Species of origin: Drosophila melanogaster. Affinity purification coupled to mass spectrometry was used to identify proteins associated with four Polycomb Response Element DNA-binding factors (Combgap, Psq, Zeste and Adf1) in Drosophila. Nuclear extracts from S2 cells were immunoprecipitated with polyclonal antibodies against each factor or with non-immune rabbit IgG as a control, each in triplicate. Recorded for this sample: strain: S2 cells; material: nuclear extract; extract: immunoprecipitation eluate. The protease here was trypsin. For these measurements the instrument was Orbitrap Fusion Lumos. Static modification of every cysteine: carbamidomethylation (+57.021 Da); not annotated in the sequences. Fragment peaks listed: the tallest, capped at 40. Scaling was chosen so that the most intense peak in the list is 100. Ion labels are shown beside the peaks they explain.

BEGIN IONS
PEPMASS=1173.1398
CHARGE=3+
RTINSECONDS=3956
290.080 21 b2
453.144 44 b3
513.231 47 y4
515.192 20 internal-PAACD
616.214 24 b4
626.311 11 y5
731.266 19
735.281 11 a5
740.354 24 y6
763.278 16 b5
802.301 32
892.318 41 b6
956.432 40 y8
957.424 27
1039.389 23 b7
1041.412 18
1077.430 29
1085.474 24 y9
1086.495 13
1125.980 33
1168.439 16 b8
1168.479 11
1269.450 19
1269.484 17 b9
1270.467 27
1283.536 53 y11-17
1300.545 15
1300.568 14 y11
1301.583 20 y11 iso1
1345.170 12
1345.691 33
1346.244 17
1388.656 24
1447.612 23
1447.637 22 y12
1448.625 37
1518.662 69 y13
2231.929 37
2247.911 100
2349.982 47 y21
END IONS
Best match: CEYYFEFETPAACDSEAFQSESENLHDEL
Certainty: 99%
Modifications: only the fixed ones | Molecular formula: C152H209N35O58S2 | Explained intensity: 54% | Backbone bonds with an ion: 16 of 28 | Observed mass: 3516.398 Da | Order taken from the database: C1-E2, P10-E16, Q19-S20, S22-E23, H26-L29